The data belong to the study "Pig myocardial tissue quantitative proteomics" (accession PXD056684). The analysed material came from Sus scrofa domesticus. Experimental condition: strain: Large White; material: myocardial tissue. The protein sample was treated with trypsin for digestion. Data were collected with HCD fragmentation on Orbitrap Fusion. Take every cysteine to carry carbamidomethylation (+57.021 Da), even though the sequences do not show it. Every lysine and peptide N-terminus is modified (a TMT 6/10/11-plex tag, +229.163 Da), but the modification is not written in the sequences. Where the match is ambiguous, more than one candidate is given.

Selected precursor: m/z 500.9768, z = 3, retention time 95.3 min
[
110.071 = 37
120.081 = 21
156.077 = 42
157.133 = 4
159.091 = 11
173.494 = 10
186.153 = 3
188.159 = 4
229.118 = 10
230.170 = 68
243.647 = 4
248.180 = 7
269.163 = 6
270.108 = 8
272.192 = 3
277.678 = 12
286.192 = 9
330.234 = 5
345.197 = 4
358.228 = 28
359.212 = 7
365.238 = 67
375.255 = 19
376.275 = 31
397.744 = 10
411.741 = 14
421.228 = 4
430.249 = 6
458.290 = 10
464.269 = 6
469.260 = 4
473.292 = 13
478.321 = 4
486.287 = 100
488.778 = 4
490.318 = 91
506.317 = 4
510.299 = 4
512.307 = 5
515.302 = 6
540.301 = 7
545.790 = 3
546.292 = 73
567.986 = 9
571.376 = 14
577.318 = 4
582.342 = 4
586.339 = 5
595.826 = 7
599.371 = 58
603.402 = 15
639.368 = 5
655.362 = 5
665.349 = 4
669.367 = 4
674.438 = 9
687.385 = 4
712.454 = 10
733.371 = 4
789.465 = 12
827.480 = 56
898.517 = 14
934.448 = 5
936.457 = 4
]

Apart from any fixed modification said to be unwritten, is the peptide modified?
No, nothing to report.

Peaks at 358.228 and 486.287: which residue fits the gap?
The gap amounts to 128.059; the matching residue is glutamine (Q) at residue mass 128.059.

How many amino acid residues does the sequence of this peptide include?
It contains 9 residues.

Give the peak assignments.
mz,ion
229.118,internal ID
230.170,intact tag
330.234,a1
358.228,b1
376.275,y1
458.290,a2
469.260,b2-NH3
473.292,y2-NH3
486.287,b2
490.318,y2
571.376,a3
582.342,b3-NH3
599.371,b3
603.402,y3
674.438,y4
712.454,b4
789.465,y5
827.480,b5
898.517,b6

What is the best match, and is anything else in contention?
1) QQIIDAINK | 0.99

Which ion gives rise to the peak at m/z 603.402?
It is y3 at m/z 603.402: the last 3 residues (INK), charge 1+.